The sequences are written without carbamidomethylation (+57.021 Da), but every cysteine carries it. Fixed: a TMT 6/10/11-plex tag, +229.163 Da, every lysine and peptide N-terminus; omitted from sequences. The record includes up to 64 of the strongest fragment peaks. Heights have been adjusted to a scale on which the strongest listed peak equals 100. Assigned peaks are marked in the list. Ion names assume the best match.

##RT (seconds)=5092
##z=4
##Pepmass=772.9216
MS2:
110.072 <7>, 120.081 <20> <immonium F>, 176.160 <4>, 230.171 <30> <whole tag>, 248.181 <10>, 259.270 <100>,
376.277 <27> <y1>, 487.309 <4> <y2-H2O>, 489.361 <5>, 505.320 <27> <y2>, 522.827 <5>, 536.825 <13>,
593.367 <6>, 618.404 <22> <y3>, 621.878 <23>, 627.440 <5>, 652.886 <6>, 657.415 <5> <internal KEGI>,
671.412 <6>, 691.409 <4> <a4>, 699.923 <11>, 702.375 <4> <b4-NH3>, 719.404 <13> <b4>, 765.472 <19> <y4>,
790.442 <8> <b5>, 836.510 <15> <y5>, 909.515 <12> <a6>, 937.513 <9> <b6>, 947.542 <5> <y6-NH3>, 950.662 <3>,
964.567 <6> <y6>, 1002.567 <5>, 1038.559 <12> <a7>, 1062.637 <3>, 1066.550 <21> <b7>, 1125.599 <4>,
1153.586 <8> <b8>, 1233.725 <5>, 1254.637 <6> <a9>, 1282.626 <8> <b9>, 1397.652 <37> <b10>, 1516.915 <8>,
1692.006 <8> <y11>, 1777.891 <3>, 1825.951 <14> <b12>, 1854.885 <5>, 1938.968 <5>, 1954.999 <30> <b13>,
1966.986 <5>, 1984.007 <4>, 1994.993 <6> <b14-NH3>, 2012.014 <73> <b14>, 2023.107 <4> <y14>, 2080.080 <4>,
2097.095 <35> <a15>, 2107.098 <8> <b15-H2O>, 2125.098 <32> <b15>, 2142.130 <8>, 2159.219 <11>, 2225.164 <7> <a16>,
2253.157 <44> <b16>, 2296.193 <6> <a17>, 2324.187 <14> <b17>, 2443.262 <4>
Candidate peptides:
#1 RFGEAFESEDAKEGIQAFLEK, 0.99
Elemental formula: C131[13C]12H221N30[15N]3O42
Monoisotopic mass: 3087.6486 Da
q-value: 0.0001
Observed mass: 3087.657 Da

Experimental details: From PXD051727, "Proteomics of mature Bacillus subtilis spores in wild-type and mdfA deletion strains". Sampled organism(s): Bacillus subtilis PY79. Conditions of this sample: strain: PY79; material: mature spores; extract: high pH reversed-phase peptide fraction; fraction: 5. Digested with trypsin. The experiment used Orbitrap Fusion as its mass spectrometer.